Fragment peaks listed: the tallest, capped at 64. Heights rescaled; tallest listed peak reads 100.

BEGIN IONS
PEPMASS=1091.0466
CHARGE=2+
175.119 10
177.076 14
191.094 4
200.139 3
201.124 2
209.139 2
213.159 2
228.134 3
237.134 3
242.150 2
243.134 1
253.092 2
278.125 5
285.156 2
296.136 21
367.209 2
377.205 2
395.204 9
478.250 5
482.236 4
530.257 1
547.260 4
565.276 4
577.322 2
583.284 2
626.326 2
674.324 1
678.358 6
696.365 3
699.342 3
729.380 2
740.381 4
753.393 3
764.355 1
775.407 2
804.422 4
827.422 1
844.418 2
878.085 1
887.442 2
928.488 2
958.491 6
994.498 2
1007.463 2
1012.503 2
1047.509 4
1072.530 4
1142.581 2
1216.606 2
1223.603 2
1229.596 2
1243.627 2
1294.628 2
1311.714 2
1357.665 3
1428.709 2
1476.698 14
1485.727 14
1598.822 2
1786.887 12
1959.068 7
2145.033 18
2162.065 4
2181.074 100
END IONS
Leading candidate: SAHVSTLGANAVDAFYVTTEK, probability 0.99
PTMs: none
Molecular formula: C96H149N25O33
Mass error: +1.7 ppm
Cleavages seen: 15 of 20
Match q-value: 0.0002
Protein: Bifunctional uridylyltransferase/uridylyl-removing enzyme (glnD, A0ABY3YYZ4)
Protein positions: 1033-1053
Species: Streptomyces rimosus
Observed mass: 2180.079 Da
Residues whose order the peaks leave open: A2-H3, A11-D13, T19-K21
Annotated peaks: 242.150 [int(LGA)], 278.125 [b3-H2O], 285.156 [int(NAV)], 296.136 [b3], 367.209 [a4], 377.205 [y3], 395.204 [b4], 478.250 [y4], 482.236 [b5], 565.276 [b6-H2O], 577.322 [y5], 583.284 [b6], 678.358 [b7-H2O], 696.365 [b7], 740.381 [y6], 753.393 [b8], 887.442 [y7], 958.491 [y8], 1047.509 [y20^2+], 1223.603 [b13], 1243.627 [y11], 1294.628 [b14], 1357.665 [y12], 1428.709 [y13], 1485.727 [y14], 1598.822 [y15], 1786.887 [y17], 2181.074 [prec]

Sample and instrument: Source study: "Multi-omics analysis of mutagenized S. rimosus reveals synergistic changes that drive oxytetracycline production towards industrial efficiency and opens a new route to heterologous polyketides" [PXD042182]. Source species: Streptomyces rimosus subsp. rimosus. Sample details: material: cells. The digestion used trypsin. Acquired on Q Exactive HF. Multiply charged fragments may be listed at their singly charged m/z, since the data were charge-deconvoluted.